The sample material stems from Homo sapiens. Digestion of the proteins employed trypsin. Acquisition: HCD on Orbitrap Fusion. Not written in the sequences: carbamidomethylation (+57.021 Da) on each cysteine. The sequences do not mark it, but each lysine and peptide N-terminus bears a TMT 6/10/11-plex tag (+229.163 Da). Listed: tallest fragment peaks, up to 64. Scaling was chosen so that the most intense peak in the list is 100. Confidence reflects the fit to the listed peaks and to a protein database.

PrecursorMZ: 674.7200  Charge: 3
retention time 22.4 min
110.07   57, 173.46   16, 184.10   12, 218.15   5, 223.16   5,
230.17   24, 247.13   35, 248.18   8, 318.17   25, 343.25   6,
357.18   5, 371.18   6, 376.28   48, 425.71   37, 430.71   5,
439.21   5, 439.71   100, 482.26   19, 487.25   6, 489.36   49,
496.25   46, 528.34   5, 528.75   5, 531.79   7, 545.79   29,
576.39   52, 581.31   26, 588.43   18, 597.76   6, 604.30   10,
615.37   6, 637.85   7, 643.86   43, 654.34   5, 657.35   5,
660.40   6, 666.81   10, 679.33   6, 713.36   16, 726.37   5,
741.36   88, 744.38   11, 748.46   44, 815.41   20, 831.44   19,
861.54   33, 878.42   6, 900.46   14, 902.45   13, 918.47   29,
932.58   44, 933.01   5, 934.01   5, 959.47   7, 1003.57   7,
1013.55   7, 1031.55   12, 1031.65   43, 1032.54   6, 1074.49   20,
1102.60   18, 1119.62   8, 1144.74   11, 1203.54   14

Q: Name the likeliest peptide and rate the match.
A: EMGGHHIVALCVLK
Probability: 0.99
Could also be: n/a

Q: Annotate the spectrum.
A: imm(H) 110.07; intact tag 230.17; b5++ 371.18; y1 376.28; b6-H2O++ 430.71; b6++ 439.71; b7-H2O++ 487.25; y2 489.36; b7++ 496.25; b8++ 545.79; b9++ 581.31; y3 588.43; b4 604.30; b10++ 637.85; a5 713.36; b5 741.36; y4 748.46; y5 861.54; b6 878.42; y6 932.58; y7 1031.65; y8 1144.74
Another precursor seems to contribute: YYTSASGDEM(ox)VSLK/3 at m/z 675.68, with y3 576.39; b3 657.35; b4 744.38; b5 815.41; b6 902.45; b7 959.47; b8 1074.49; b9 1203.54